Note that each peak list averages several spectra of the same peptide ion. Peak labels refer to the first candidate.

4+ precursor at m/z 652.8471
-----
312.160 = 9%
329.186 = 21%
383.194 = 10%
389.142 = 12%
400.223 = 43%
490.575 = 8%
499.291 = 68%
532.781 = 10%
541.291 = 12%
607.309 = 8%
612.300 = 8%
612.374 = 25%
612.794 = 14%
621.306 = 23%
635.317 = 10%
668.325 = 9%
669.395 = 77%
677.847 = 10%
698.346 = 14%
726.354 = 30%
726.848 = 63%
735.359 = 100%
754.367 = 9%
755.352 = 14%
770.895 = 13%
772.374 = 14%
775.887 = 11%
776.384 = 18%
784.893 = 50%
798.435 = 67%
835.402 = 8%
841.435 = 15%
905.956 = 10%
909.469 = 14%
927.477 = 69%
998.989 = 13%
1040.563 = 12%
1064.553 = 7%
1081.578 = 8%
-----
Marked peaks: y3+ +GPR = 329.186; y4+ +A = 400.223; y5+ +V = 499.291; y6+ +I = 612.374; y7+ +G = 669.395; y8+ +E = 798.435; y9+ +E = 927.477; y10+ +I = 1040.563; b6+ = 635.317; b7+ +H = 772.374; b10+ +PLV = 1081.578; b10++ = 541.291; b11++ +C[Carbamidomethyl] = 621.306; b12++ +I = 677.847; b13++ +D = 735.359; b13+++ = 490.575; b14++ +V = 784.893; b15++ +I = 841.435; b16++ +E = 905.956; b18++ +EG = 998.989; y3-NH3+ = 312.160; y9-H2O+ = 909.469; b7-H2O+ = 754.367; b7-NH3+ = 755.352; b10-NH3+ = 1064.553; b10-NH3++ = 532.781; b11-H2O++ = 612.300; b11-NH3++ = 612.794; b13-H2O++ = 726.354; b13-NH3++ = 726.848; b14-H2O++ = 775.887; b14-NH3++ = 776.384; internal-C[Carbamidomethyl]ID = 389.142; internal-PLVC[Carbamidomethyl]ID = 698.346
Leading candidate: QAANLHHPLVC[Carbamidomethyl]IDVIEEGIVAGPR, near certain, 99%
Modifications: carbamidomethylation on C11
Molecular formula: C114H186N34O34S
Calculated mass: 2607.3591 Da
Intensity explained: 95%

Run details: Sample species: Zea mays. The experiment used CID for fragmentation.